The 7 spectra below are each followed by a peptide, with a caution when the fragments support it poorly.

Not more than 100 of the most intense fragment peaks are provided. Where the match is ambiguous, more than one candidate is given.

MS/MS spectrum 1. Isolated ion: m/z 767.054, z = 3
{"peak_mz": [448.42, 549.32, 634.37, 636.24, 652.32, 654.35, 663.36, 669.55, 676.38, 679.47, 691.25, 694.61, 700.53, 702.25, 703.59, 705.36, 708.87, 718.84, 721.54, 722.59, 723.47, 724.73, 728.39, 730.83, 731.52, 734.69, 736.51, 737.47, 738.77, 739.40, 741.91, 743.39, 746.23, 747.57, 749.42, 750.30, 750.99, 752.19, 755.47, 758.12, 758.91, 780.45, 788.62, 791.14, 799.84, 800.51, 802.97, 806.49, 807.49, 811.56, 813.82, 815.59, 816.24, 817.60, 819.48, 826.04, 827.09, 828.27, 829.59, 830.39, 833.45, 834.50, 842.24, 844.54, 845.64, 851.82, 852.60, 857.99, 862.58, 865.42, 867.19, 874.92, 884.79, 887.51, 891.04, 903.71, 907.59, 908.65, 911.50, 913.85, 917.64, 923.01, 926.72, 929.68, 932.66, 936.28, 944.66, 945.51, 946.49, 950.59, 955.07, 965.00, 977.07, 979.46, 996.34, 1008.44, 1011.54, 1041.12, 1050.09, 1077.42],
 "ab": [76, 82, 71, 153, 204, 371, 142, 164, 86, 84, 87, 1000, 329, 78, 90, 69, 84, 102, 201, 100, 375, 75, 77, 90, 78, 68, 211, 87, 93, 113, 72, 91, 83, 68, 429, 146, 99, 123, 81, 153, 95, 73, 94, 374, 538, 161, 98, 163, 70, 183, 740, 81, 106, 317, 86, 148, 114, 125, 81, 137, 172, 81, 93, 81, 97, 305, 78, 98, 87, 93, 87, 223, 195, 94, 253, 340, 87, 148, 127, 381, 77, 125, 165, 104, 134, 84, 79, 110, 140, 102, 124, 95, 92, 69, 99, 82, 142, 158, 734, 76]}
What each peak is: 448.42 y4+; 549.32 y5+ +T; 663.36 y6+ +N; 833.45 y8+ +AV; 721.54 y13++; 800.51 y15++ +AS; 1050.09 y20++; 700.53 b7+; 652.32 b13++; 926.72 b18++; 955.07 b19++ +G; 1011.54 b20++ +L; 979.46 y9-NH3+; 917.64 b18-H2O++; 834.50 y8+ M+1
Peptide call: SLPLGTMASAGMWYAVNTGLMK
Conf.: moderate
Runners-up: nothing close

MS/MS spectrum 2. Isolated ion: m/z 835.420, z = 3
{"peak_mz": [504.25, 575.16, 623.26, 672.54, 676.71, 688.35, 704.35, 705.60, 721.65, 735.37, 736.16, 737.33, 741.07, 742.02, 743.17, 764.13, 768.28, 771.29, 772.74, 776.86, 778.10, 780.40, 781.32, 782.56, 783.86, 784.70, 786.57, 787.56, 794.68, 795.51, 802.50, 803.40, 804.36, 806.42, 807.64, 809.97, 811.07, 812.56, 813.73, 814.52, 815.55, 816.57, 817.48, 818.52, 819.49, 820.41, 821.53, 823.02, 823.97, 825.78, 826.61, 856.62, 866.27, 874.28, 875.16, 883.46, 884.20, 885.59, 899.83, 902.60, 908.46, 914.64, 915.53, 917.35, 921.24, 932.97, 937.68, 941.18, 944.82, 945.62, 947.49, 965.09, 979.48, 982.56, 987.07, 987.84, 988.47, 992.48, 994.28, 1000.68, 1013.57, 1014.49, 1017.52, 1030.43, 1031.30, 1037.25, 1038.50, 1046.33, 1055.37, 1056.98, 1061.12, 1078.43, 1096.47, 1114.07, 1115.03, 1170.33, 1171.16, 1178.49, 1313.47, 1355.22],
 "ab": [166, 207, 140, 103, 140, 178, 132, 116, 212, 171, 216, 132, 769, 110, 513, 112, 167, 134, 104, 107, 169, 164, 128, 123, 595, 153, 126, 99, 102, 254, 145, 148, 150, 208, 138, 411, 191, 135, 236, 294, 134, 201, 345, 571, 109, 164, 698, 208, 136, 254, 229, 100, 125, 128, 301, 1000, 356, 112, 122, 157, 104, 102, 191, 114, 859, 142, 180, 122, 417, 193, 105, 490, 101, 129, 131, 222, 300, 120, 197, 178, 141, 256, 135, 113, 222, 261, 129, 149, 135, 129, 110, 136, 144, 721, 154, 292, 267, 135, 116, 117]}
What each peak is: none made
Peptide call: not identified

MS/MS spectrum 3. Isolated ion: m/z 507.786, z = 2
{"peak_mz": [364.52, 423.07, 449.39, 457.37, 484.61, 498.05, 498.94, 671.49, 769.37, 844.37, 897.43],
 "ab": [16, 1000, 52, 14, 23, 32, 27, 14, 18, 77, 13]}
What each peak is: 844.37 y7+; 423.07 y7++; 769.37 b7+; 897.43 b8+ +K; 449.39 b8++
Peptide call: AVPEMIQKV
Conf.: moderate
Runners-up: nothing close

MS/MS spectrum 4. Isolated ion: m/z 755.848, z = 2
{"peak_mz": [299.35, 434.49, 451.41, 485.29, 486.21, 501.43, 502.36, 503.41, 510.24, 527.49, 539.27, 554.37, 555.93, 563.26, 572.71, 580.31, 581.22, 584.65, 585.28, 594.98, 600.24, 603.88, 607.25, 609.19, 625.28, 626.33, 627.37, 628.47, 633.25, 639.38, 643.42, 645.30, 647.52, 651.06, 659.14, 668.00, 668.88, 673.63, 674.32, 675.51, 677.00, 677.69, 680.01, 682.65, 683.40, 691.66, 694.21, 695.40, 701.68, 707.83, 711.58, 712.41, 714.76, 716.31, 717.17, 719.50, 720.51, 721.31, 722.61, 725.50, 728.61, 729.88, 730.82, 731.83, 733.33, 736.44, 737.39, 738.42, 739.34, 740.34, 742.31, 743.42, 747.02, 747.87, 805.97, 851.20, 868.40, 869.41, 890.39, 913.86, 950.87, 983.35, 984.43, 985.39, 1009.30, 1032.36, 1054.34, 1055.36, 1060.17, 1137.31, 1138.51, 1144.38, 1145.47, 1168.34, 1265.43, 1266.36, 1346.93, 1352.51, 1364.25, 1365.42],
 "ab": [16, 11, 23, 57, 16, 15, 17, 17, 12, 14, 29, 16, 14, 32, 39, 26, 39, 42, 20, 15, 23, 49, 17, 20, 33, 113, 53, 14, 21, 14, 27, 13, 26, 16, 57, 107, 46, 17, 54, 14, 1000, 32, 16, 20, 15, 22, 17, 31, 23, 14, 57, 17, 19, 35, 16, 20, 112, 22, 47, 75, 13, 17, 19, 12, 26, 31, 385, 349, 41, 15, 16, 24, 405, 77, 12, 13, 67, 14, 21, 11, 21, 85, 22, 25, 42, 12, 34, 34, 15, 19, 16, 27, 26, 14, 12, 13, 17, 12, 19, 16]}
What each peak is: 868.40 y7+; 983.35 y8+ +D; 1054.34 y9+ +A; 584.65 y10++ +N; 677.00 y12++ +PS; 720.51 y13++ +S; 1009.30 b10+; 485.29 y4-NH3+; 736.44 y6-NH3+; 668.00 y12-H2O++; 625.28 b7-H2O+; 626.33 b7-NH3+; 747.02 precursor-H2O++; 486.21 y4-NH3+ M+1; 627.37 b7-NH3+ M+1; 869.41 y7+ M+1; 984.43 y8+ M+1
Peptide call: ASPSNADDNHQQVK
Conf.: very strong
Runners-up: nothing close
Modified residues: none
Calculated monoisotopic mass: 1509.6808 Da

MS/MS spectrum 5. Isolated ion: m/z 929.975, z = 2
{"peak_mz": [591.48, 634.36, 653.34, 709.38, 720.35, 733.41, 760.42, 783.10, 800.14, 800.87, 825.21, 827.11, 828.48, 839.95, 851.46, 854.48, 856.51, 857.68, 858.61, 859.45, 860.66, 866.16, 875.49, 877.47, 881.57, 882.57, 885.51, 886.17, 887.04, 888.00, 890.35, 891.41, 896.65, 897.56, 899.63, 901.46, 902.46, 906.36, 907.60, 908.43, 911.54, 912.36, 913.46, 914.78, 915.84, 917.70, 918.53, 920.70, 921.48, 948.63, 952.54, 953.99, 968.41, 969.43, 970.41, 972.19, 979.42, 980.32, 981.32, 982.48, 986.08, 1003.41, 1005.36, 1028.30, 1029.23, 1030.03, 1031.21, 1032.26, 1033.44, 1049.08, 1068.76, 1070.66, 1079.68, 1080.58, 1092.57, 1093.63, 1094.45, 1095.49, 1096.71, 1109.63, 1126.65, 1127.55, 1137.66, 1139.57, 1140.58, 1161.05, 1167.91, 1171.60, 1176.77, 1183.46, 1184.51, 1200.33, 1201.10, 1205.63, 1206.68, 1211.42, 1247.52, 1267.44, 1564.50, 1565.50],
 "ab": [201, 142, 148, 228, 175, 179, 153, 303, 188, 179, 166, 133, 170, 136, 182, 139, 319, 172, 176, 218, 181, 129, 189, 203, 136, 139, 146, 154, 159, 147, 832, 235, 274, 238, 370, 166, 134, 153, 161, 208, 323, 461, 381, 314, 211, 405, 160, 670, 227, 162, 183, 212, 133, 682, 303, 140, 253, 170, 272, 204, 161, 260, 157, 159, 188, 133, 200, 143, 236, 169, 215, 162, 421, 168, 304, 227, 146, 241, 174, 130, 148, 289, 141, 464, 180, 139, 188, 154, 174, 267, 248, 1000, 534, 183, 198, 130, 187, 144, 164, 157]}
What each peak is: none made
Peptide call: no confident match

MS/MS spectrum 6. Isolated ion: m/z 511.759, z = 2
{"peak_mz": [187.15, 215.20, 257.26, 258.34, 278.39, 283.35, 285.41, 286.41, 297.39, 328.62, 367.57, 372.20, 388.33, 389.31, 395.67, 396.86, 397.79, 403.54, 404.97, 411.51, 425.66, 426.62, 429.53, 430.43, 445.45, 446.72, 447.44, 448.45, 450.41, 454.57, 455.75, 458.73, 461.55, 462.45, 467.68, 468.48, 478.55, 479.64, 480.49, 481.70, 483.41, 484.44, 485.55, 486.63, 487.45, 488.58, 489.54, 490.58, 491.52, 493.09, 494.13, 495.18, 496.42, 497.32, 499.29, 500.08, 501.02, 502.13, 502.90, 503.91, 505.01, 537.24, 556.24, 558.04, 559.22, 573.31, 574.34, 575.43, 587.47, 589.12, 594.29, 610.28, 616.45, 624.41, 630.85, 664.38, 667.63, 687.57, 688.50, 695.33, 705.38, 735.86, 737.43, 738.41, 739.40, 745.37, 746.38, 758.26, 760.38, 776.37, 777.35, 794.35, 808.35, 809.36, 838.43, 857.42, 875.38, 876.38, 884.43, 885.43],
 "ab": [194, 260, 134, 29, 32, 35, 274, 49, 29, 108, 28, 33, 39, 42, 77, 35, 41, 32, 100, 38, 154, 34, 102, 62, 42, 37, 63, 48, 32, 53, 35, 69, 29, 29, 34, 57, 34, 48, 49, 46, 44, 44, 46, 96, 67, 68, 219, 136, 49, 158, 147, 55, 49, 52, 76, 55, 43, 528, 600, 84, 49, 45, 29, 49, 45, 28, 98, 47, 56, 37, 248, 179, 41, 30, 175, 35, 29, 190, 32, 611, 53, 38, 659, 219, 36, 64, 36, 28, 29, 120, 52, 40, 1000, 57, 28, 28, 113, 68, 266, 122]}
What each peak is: 537.24 y5+; 594.29 y6+ +G; 695.33 y7+ +T; 808.35 y8+ +I; 404.97 y8++; 215.20 b2+ +TL; 429.53 b4+ +IT; 573.31 b6+ +GS; 745.37 b8+ +GD; 187.15 a2+; 502.90 precursor-H2O++; 746.38 b8+ M+1; 809.36 y8+ M+1
Peptide call: TLITGSGDMK
Conf.: moderate
Runners-up: nothing close

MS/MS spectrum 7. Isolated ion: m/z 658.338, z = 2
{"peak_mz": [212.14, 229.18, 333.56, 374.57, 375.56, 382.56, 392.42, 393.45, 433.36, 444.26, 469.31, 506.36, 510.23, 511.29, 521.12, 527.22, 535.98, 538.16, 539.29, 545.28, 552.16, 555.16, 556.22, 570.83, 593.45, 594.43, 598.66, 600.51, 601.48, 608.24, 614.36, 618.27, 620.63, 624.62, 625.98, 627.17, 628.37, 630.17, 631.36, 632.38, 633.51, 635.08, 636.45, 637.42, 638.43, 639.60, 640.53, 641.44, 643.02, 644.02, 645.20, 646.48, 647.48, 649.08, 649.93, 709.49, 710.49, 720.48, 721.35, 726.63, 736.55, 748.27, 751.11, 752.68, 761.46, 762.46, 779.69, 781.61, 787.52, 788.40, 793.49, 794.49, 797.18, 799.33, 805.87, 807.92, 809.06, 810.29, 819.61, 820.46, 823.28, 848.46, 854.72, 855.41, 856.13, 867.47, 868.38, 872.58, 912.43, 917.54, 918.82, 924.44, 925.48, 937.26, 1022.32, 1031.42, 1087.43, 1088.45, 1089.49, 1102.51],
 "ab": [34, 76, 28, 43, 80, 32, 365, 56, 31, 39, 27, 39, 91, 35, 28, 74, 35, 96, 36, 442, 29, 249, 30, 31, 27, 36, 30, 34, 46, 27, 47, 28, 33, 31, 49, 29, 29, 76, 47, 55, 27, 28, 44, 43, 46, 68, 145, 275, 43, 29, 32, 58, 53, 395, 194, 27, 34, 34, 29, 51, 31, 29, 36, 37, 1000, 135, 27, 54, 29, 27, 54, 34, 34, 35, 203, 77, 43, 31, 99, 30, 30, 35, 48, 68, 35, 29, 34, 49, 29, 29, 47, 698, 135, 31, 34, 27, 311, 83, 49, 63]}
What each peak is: 506.36 y4+; 761.46 y7+ +PAS; 924.44 y8+ +Y; 1087.43 y9+ +Y; 229.18 b2+ +NN; 392.42 b3+ +Y; 555.16 b4+ +Y; 212.14 b2-NH3+; 538.16 b4-NH3+; 527.22 a4+; 649.08 precursor-H2O++; 393.45 b3+ M+1; 539.29 b4-NH3+ M+1; 556.22 b4+ M+1; 762.46 y7+ M+1; 925.48 y8+ M+1; 1088.45 y9+ M+1
Peptide call: NNYYPASIVFK
Conf.: strong
Runners-up: nothing close
Modified residues: none
Calculated monoisotopic mass: 1314.6608 Da

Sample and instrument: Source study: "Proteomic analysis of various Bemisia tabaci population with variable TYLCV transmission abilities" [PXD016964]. The sample material stems from Bemisia tabaci. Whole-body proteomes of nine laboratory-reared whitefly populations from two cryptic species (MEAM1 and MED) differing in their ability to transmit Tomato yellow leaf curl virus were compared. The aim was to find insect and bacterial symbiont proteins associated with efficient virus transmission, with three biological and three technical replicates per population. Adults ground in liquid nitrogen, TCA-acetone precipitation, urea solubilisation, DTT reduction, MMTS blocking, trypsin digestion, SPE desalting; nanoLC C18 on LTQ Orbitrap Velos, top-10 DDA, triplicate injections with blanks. Peptides were generated by digestion with trypsin. Which instrument? LTQ Orbitrap Velos. MS2 resolution: low (0.5 m/z tolerance).